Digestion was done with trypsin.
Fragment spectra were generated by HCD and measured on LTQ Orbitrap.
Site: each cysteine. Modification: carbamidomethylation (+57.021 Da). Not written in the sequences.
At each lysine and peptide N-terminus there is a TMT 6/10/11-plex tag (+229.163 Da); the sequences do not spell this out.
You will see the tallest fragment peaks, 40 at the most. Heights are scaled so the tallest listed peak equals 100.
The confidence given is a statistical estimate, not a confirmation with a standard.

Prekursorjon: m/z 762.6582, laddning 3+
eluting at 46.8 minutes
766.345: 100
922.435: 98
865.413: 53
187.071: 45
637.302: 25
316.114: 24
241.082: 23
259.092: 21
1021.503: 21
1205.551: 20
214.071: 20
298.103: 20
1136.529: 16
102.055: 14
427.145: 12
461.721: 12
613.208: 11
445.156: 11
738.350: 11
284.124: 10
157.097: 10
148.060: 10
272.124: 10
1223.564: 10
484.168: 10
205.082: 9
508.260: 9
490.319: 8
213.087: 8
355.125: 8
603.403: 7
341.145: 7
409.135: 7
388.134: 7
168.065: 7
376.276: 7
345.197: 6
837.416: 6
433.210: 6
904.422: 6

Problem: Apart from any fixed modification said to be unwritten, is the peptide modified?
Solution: Nope.

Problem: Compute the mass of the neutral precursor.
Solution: The expression (m/z − 1.00728) × 3 evaluates to 2284.953 Da.

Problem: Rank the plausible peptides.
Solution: DYEEVGVDSVEGEGEEEGE - 99%

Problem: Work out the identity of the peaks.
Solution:
m/z 766.345: b4
m/z 922.435: b6
m/z 865.413: b5
m/z 187.071: y2-H2O
m/z 637.302: b3
m/z 316.114: y3-H2O
m/z 241.082: EE-H2O internal
m/z 259.092: EE internal
m/z 1021.503: b7
m/z 1205.551: b9-H2O
m/z 1136.529: b8
m/z 102.055: imm E
m/z 445.156: y4-H2O
m/z 738.350: a4
m/z 157.097: VG internal
m/z 148.060: y1
m/z 272.124: GVD internal
m/z 1223.564: b9
m/z 205.082: y2
m/z 508.260: b2
m/z 388.134: EEE internal
m/z 345.197: b1
m/z 837.416: a5
m/z 904.422: b6-H2O

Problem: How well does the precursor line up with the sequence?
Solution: The calculated m/z equals 762.6588; accordingly, the error equals -0.8 ppm.

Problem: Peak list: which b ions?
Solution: b1, b2, b3, b4, b5, b6, b7, b8 and b9.